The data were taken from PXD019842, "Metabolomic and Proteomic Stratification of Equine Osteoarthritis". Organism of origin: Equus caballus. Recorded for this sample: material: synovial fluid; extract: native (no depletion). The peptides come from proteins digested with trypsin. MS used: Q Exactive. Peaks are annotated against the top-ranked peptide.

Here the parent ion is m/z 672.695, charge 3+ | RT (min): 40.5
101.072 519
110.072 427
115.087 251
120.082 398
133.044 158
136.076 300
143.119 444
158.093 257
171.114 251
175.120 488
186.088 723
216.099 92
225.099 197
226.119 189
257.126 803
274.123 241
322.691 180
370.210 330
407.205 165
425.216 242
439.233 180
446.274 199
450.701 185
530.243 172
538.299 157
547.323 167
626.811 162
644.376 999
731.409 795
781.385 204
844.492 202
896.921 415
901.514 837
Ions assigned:
- y1+ +R, 175.120
- y4+ +ASL, 446.274
- y5+ +T, 547.323
- y6+ +P, 644.376
- y6++, 322.691
- y7+ +S, 731.409
- y8+ +L, 844.492
- y9+ +G, 901.514
- b2+ +[Carbamidomethyl]-AG, 186.088
- b3+ +A, 257.126
- b4+ +L, 370.210
- b5+ +C[Carbamidomethyl], 530.243
- a1+, 101.072
- a2+, 158.093
- int. GL-CO, 143.119
- int. GL, 171.114
- int. SGA, 216.099
- int. LC[Carbamidomethyl], 274.123
- imm. C(cam), 133.044
Potential peptides: {"[Carbamidomethyl]-AGALC[Carbamidomethyl]LSSGAGLGLSPTASLR": 0.75}
Precursor neutral mass: 2015.063 Da